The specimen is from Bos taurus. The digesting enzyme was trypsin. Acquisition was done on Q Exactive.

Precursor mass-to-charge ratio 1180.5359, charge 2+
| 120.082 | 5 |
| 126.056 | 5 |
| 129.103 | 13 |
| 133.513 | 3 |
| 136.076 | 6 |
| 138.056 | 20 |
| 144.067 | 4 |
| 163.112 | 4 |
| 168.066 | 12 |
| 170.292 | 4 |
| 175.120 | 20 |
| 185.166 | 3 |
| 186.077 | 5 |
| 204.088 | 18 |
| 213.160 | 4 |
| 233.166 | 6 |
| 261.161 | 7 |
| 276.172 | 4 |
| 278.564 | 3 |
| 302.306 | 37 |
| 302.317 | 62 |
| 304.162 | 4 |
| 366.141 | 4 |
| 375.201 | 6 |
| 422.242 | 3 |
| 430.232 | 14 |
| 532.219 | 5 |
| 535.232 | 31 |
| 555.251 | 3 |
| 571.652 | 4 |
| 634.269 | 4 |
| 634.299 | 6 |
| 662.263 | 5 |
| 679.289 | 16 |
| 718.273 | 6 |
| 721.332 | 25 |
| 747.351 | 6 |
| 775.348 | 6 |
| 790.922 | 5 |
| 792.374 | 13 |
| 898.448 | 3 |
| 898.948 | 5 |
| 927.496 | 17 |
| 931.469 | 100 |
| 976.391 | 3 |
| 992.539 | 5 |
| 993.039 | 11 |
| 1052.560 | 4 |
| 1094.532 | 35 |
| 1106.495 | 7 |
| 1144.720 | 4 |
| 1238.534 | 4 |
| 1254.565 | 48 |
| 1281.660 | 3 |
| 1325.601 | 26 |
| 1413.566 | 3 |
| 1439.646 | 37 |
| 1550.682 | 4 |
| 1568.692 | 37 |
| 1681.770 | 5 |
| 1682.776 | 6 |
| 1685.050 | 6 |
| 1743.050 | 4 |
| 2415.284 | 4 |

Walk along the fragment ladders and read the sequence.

Neutral mass 2359.057 Da (precursor m/z 1180.5359, 2+).

y series, read from the C-terminus, beginning at water plus a proton (19.018):
y1 175.120: +156.102 = R
y2 304.162: +129.042 = E
y3 375.201: +71.039 = A
y4 535.232: +160.031 = C(+57.02)
y5 634.299: +99.067 = V
y6 721.332: +87.033 = S
y8 931.469: +210.137 = a mass that would fit L/I + P
y9 1094.532: +163.063 = Y
y10 1254.565: +160.033 = C(+57.02)
y11 1325.601: +71.036 = A
y12 1439.646: +114.045 = N
y13 1568.692: +129.046 = E
y14 1681.770: +113.078 = L/I
Delta mass, final y ion to intact peptide (MH+): 678.29 = an open gap

Beginning at a proton (1.007), read the b ions from the N-terminus:
b2 261.161: +260.154 = a mass that would fit F + L/I
b(n) 679.289: +418.128 = an open gap
b(n) 792.374: +113.085 = L/I
b(n) 1106.495: +314.121 = a mass that would fit Q + W

Putting the steps together: <260.154><418.128>LENAC(+57.02)Y<210.137>SVC(+57.02)AER. This is not a full sequence. Each L may be isoleucine.

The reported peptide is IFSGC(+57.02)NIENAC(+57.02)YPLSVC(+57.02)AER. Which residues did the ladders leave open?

The gap of 260.154 is IF, calculated 260.152.
The gap of 418.128 is SGC(+57.02)N, calculated 418.127.
The gap of 210.137 is PL, calculated 210.137.
Calculated mass 2359.040 Da; observed 2359.057 Da.

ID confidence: very strong
Matched peaks:
y1: 175.120
y2: 304.162
y3: 375.201
y4: 535.232
y5: 634.299
y6: 721.332
y8: 931.469
y9: 1094.532
y10: 1254.565
y11: 1325.601
y12: 1439.646
y13: 1568.692
y14: 1681.770
b2: 261.161
b6: 679.289
b7: 792.374
b10: 1106.495
y13-H2O: 1550.682
b6-NH3: 662.263
b7-NH3: 775.348
a2: 233.166
imm(F): 120.082
imm(Y): 136.076
y14 isotope: 1682.776